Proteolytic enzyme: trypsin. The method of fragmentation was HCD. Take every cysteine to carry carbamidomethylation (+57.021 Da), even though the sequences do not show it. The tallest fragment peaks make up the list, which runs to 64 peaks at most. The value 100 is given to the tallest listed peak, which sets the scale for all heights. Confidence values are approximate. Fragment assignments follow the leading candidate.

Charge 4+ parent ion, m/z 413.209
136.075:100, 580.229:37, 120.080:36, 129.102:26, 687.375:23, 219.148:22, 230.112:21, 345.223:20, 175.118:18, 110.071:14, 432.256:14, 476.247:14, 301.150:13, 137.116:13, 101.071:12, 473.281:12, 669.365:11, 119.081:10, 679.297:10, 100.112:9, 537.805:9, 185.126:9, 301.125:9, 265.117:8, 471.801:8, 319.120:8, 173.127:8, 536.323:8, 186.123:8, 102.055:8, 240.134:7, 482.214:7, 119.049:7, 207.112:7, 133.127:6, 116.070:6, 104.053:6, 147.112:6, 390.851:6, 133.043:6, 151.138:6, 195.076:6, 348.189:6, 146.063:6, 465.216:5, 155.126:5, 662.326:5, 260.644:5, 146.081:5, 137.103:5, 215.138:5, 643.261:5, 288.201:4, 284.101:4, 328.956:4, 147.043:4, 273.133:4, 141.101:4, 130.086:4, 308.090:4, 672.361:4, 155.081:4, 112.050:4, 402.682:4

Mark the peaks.
y1 +R 175.118
y2 +L 288.201
y3 +G 345.223
y4 +S 432.256
y7 +PGT 687.375
b2 +TQ 230.112
b3 +A 301.150
y7-H2O 669.365
immonium Q 101.071
immonium Y 136.075

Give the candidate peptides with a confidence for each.
TQAYQDQKPGTSGLR
Estimated confidence: 99%
Could also be: nothing close

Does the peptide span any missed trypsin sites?
None.

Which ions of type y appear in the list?
y1, y2, y3, y4 and y7.

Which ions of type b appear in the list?
b2 and b3.

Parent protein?
Phosphoglucomutase-1 (PGM1, P36871), residues 9 to 23.